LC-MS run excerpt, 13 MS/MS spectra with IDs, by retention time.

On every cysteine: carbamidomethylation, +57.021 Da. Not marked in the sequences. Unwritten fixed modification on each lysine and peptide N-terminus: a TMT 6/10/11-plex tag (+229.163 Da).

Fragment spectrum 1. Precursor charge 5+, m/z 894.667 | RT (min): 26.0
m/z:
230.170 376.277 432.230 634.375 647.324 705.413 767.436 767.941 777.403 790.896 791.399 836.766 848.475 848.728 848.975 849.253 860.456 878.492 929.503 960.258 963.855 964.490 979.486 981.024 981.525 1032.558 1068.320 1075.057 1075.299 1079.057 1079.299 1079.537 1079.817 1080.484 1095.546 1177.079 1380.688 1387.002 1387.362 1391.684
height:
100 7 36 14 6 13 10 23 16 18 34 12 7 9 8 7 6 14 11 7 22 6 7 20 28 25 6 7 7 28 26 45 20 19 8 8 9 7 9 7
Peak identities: 376.277 is y1 +K; 634.375 is y4 +GSN; 705.413 is y5 +A; 1032.558 is y8 +PTE; 767.436 is y11(2+) +SGK; 981.024 is y16(2+); 432.230 is b2 +SD; 647.324 is b4 +QS; 790.896 is b11(2+); 836.766 is b19(3+); 230.170 is whole tag; 767.941 is y11(2+) isotope; 791.399 is b11(2+) isotope; 981.525 is y16(2+) isotope
Assignment: SDQSSTEDSGKPTGGNSGKPTGGDSGKPTEAGSNK via the M+1 peak
ID confidence: very likely, 85%
Also possible: SDQSSTEDSGKPTGGN(deam)SGKPTGGDSGKPTEAGSNK (long shot, 5%)
A deamidated peptide is hard to tell from a heavier isotope of the unmodified one.
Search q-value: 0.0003; Observed mass: 4468.299 Da (M+1 peak)

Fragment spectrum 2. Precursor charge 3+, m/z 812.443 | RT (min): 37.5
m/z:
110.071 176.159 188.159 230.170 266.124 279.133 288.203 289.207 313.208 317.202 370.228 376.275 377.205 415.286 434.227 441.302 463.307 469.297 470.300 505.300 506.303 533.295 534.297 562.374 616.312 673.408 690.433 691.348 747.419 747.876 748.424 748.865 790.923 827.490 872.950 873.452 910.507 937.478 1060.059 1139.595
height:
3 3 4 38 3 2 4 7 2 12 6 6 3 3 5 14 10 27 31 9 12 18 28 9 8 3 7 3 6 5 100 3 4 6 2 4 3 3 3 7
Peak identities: 376.275 is y1 +K; 463.307 is y2 +S; 562.374 is y3 +V; 690.433 is y4 +Q; 827.490 is y5 +H; 317.202 is b1 +S; 616.312 is b4 +PSD; 747.876 is b9(2+); 872.950 is b11(2+) +LH; 673.408 is y4-NH3; 289.207 is a1; 110.071 is immonium H; 230.170 is whole tag; 873.452 is b11(2+) isotope
Assignment: SPSDEYKDNLHQVSK via the M+1 peak
ID confidence: very likely, 95%
Also possible: none
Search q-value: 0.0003; Observed mass: 2434.307 Da (M+1 peak)

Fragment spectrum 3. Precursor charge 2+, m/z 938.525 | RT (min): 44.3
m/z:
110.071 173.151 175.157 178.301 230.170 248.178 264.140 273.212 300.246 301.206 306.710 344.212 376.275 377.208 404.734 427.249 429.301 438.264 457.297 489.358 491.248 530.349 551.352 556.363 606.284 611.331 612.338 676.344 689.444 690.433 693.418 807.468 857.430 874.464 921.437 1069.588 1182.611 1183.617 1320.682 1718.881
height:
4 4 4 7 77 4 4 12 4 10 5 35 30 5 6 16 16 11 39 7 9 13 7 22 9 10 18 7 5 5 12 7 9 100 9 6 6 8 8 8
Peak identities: 376.275 is y1 +K; 489.358 is y2 +I; 689.444 is y4 +AE; 1182.611 is y8; 344.212 is b1 +N; 457.297 is b2 +I; 556.363 is b3 +V; 693.418 is b4 +H; 807.468 is b5 +N; 429.301 is a2; 110.071 is immonium H; 230.170 is whole tag; 1183.617 is y8 isotope
Assignment: NIVHNYSEAEIK via the M+1 peak
ID confidence: near certain, 99%
Also possible: none
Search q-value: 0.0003; Observed mass: 1875.035 Da (M+1 peak)

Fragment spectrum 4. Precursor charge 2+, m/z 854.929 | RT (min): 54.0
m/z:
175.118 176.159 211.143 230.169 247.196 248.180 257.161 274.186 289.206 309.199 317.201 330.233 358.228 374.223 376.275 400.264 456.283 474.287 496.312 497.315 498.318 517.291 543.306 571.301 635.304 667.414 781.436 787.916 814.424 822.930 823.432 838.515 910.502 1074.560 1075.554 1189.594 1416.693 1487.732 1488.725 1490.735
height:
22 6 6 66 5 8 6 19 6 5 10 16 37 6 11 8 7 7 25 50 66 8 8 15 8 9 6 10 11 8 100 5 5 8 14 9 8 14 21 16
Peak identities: 175.118 is y1 +R; 274.186 is y2 +V; 317.201 is b1 +S; 374.223 is b2 +G; 635.304 is b4 +M(ox)N; 257.161 is y2-NH3; 571.301 is b4-CH4SO; 781.436 is b6-CH4SO; 289.206 is a1; 822.930 is prec-CH4SO(2+); 230.169 is whole tag
Assignment: SGM(ox)NPIQTMTEVR
ID confidence: very likely, 85%
Also possible: none
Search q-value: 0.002; Observed mass: 1707.843 Da

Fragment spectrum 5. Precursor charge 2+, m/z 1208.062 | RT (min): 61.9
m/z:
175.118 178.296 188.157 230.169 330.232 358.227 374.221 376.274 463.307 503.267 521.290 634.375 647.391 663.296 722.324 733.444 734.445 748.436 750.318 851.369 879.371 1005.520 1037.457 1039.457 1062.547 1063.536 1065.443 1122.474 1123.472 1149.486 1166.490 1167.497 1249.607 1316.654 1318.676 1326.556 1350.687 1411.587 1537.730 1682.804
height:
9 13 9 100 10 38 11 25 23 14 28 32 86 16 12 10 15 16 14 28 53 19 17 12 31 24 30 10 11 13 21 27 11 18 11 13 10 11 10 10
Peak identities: 376.274 is y1 +K; 463.307 is y2 +S; 647.391 is y4 +PS; 748.436 is y5 +T; 1005.520 is y7 +PC; 1062.547 is y8 +G; 374.221 is b2 +GS; 503.267 is b3 +E; 663.296 is b4 +C; 750.318 is b5 +S; 879.371 is b6 +E; 1065.443 is b7 +W; 1166.490 is b8 +T; 851.369 is a6; 1037.457 is a7; 230.169 is whole tag; 1167.497 is b8 isotope
Assignment: GSECSEWTWGPCTPSSK via the M+1 peak
ID confidence: near certain, 99%
Also possible: none
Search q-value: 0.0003; Observed mass: 2414.109 Da (M+1 peak)

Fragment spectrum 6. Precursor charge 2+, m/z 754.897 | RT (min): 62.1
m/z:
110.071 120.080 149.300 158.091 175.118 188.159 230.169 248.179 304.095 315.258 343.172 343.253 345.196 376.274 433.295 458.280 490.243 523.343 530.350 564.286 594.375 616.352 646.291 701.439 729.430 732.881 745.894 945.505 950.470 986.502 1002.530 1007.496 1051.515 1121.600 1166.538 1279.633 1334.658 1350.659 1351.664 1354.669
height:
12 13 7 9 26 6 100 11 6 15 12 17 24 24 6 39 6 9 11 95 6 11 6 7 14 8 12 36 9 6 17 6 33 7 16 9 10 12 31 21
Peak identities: 175.118 is y1 +R; 564.286 is y6; 950.470 is y10; 1051.515 is y11 +T; 1166.538 is y12 +D; 343.253 is b1 +L; 458.280 is b2 +D; 616.352 is b4 +TG; 729.430 is b5 +L; 945.505 is b7 +TN(deam); 1002.530 is b8 +G; 1334.658 is b12; 158.091 is y1-NH3; 343.172 is y4-NH3; 490.243 is y5-NH3; 315.258 is a1; 701.439 is a5; 745.894 is prec-H2O(2+); 120.080 is immonium F; 230.169 is whole tag
Assignment: LDTGLTN(deam)GFGGAR
ID confidence: near certain, 99%
Also possible: none
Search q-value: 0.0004; Observed mass: 1507.779 Da

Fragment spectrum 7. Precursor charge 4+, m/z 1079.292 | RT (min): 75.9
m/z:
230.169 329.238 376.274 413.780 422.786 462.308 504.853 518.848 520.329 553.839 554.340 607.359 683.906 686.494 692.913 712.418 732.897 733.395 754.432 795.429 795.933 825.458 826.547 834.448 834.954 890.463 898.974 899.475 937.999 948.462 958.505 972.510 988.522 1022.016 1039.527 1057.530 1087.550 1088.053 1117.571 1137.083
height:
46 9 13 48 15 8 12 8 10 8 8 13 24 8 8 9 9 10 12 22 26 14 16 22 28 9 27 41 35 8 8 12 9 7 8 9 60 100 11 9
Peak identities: 376.274 is y1 +K; 520.329 is y3 +SG; 607.359 is y4 +S; 754.432 is y5 +F; 825.458 is y6 +A; 988.522 is y7 +Y; 1117.571 is y8 +E; 795.429 is y10(2+) +KD; 937.999 is y13(2+) +GLD; 1087.550 is y16(2+) +PSD; 1137.083 is y17(2+) +V; 329.238 is b1 +V; 686.494 is b2 +K; 732.897 is b9(2+); 826.547 is b4-H3PO4; 413.780 is b4-H3PO4(2+); 462.308 is b5-H3PO4(2+); 518.848 is b6-H3PO4(2+); 683.906 is b9-H3PO4(2+); 712.418 is b10-H3PO4(2+); 834.448 is b12-H3PO4(2+); 898.974 is b13-H3PO4(2+); 972.510 is b14-H3PO4(2+); 230.169 is whole tag; 733.395 is b9(2+) isotope; 795.933 is y10(2+) isotope; 834.954 is b12-H3PO4(2+) isotope; 899.475 is b13-H3PO4(2+) isotope; 1088.053 is y16(2+) isotope
Assignment: VKAS(ph)PITNDGEDEFVPSDGLDKDEYAFSSGK
ID confidence: near certain, 98%
Also possible: none
Observed mass: 4313.139 Da

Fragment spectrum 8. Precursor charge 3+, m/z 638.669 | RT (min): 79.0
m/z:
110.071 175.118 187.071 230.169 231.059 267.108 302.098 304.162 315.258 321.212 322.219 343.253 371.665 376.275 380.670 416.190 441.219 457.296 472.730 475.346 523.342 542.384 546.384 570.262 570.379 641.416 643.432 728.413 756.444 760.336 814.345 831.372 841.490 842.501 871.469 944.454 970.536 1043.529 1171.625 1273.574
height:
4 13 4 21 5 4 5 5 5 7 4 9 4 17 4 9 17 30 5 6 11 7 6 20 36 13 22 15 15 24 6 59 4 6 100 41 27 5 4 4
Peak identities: 175.118 is y1 +R; 304.162 is y2 +E; 441.219 is y3 +H; 570.262 is y4 +E; 760.336 is y5 +W(kyn); 380.670 is y5(2+); 831.372 is y6 +A; 416.190 is y6(2+); 944.454 is y7 +L; 472.730 is y7(2+); 1043.529 is y8 +V; 1273.574 is y10 +DD; 343.253 is b1 +I; 457.296 is b2 +N; 570.379 is b3 +L; 641.416 is b4 +A; 756.444 is b5 +D; 871.469 is b6 +D; 970.536 is b7 +V; 371.665 is y5-H2O(2+); 814.345 is y6-NH3; 315.258 is a1; 542.384 is a3; 187.071 is internal AD; 231.059 is internal DD; 267.108 is internal EH; 302.098 is internal ADD; 110.071 is immonium H; 230.169 is whole tag
Assignment: INLADDVLAW(kyn)EHER
ID confidence: very likely, 90%
Also possible: none
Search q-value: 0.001; Observed mass: 1912.985 Da

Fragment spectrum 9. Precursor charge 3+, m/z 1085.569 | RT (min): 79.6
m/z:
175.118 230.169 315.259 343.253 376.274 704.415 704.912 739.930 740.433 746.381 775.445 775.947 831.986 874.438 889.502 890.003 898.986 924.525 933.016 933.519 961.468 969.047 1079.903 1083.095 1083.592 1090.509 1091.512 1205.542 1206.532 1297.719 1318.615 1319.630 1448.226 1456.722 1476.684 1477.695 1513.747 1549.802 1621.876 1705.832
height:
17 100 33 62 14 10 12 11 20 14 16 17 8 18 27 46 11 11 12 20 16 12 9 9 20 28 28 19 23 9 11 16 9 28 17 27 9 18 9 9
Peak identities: 175.118 is y1 +R; 746.381 is y8; 874.438 is y10 +GA; 961.468 is y11 +S; 1090.509 is y12 +E; 1205.542 is y13 +D; 1318.615 is y14 +L; 1476.684 is y16 +SA; 343.253 is b1 +L; 704.415 is b12(2+); 739.930 is b13(2+) +A; 775.445 is b14(2+) +A; 831.986 is b15(2+) +L; 889.502 is b16(2+) +D; 933.016 is b17(2+) +S; 315.259 is a1; 230.169 is whole tag; 704.912 is b12(2+) isotope; 740.433 is b13(2+) isotope; 775.947 is b14(2+) isotope; 890.003 is b16(2+) isotope; 933.519 is b17(2+) isotope; 1091.512 is y12 isotope; 1477.695 is y16 isotope
Assignment: LPATRPEGVLGSAALDSALDESGAGGAGELSR via the M+1 peak
ID confidence: very likely, 90%
Also possible: none
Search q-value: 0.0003; Observed mass: 3253.685 Da (M+1 peak)

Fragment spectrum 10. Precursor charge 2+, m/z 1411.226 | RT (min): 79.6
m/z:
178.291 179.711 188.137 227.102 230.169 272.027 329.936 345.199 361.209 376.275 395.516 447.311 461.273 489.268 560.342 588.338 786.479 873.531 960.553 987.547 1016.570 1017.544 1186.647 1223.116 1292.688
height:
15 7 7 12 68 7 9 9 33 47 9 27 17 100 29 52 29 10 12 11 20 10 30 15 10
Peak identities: 376.275 is y1 +K; 447.311 is y2 +A; 960.553 is y7; 1186.647 is y9 +PE; 361.209 is b1 +M; 489.268 is b2 +Q; 588.338 is b3 +V; 461.273 is a2; 560.342 is a3; 227.102 is internal PE; 230.169 is whole tag
Assignment: MQVPTAEEMSSLTPESSPELAK via the M+1 peak
ID confidence: very likely, 90%
Also possible: none
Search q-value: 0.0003; Observed mass: 2820.437 Da (M+1 peak)

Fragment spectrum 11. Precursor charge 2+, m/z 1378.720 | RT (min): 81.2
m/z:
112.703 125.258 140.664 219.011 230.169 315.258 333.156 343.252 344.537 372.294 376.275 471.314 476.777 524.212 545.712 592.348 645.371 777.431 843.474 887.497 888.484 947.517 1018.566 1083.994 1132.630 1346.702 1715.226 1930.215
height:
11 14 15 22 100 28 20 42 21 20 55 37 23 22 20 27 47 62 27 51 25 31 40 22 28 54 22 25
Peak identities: 376.275 is y1 +K; 592.348 is y3 +SE; 777.431 is y5 +NA; 947.517 is y7 +GI; 1018.566 is y8 +A; 343.252 is b1 +I; 471.314 is b2 +Q; 645.371 is b4 +SS; 887.497 is b6 +LE; 315.258 is a1; 230.169 is whole tag
Assignment: IQSSLEEENM(ox)FAIAGINASEK via the M+1 peak
ID confidence: very likely, 90%
Also possible: none
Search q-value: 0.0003; Observed mass: 2755.425 Da (M+1 peak)

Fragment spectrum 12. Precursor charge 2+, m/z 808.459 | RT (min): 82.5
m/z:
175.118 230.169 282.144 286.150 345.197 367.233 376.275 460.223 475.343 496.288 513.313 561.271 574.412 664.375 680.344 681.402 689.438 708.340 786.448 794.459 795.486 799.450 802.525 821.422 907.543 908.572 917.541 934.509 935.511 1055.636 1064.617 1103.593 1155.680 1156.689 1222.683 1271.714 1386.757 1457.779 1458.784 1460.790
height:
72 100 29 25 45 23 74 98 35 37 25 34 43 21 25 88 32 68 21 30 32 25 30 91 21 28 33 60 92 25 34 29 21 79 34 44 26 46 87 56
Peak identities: 175.118 is y1 +R; 513.313 is y4 +PLQ; 681.402 is y6 +PA; 1155.680 is y10; 345.197 is b1 +D; 460.223 is b2 +D; 561.271 is b3 +T; 708.340 is b4 +F; 821.422 is b5 +L; 934.509 is b6 +L; 286.150 is y2-NH3; 496.288 is y4-NH3; 664.375 is y6-NH3; 680.344 is a4; 230.169 is whole tag; 935.511 is b6 isotope; 1156.689 is y10 isotope
Assignment: DDTFLLPAPLQR via the M+1 peak
ID confidence: near certain, 99%
Also possible: none
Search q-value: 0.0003; Observed mass: 1614.903 Da (M+1 peak)

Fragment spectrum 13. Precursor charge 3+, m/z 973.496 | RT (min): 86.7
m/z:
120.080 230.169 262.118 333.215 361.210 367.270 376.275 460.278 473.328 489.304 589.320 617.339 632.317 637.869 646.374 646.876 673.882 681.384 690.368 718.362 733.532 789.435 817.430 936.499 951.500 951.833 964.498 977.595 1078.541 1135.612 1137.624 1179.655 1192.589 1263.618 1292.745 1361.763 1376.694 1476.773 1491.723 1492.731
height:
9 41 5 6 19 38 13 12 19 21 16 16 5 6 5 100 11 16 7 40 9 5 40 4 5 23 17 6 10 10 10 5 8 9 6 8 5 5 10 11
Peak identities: 376.275 is y1 +K; 733.532 is y2 +K; 367.270 is y2(2+); 977.595 is y4 +ED; 489.304 is y4(2+); 1179.655 is y6 +SD; 1292.745 is y7 +L; 646.876 is y7(2+); 361.210 is b1 +M; 460.278 is b2 +V; 589.320 is b3 +E; 718.362 is b4 +E; 817.430 is b5 +V; 964.498 is b6 +F; 637.869 is y7-H2O(2+); 333.215 is a1; 690.368 is a4; 789.435 is a5; 936.499 is a6; 120.080 is immonium F; 230.169 is whole tag
Assignment: MVEEVFSN(deam)AIDCLSDEDKK via the M+1 peak
ID confidence: very likely, 85%
Also possible: MVEEVFSNAIDCLSDEDKK via the M+2 peak (long shot, 5%)
A deamidated peptide is hard to tell from a heavier isotope of the unmodified one.
Observed mass: 2917.466 Da (M+1 peak)

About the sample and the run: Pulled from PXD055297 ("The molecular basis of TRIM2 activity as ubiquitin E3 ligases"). Species listed for the study: Homo sapiens and Mus musculus. The study identifies ubiquitination substrates of the E3 ligase TRIM2 with ubiquitin-specific proximity labelling and TMT proteomics in transfected HEK293-T cells, maps TMEM106B ubiquitination sites and interactors, and profiles the full proteome of wild type versus TRIM2/TRIM3 double knockout mouse stem cell-derived neurons. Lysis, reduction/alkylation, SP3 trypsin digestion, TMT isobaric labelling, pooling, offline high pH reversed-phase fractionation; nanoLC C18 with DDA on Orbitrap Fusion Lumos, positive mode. The sample: method: TMT isobaric labelling, high pH reversed-phase fractionation, nanoLC-MS/MS DDA; fraction: fraction 11. The peptides come from proteins digested with trypsin. MS/MS fragmentation: HCD.